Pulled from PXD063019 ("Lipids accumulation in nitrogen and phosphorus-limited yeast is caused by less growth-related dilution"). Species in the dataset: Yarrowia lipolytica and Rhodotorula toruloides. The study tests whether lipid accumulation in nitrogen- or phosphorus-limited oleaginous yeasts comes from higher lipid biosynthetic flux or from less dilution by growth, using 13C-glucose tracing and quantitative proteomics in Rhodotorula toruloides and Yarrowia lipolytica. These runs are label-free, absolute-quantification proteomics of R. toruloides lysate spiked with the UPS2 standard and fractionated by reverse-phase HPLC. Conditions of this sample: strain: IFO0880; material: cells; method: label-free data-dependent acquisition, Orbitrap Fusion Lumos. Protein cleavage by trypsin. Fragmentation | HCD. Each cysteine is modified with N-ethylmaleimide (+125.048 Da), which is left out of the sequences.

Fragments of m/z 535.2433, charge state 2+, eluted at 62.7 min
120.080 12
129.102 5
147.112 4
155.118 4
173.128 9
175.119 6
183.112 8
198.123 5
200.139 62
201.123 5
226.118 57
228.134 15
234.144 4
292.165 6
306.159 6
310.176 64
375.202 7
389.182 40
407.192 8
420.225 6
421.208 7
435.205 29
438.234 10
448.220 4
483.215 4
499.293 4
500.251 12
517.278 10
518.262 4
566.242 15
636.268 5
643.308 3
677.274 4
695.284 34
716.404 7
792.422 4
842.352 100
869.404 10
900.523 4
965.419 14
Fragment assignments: y6 at 842.352, a2 at 200.139, y5 at 695.284, y3 at 435.205, y4 at 566.242, b2 at 228.134, imm. F at 120.080, b3 at 375.202, y2 at 306.159, y1 at 175.119, y5-H2O at 677.274
Possible identities:
1. NLFEMEMR, probability 99%
Chemical formula: C45H72N12O14S2
Intensity explained: 47%
Bonds covered: 6 of 7
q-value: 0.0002
Precursor neutral mass: 1068.472 Da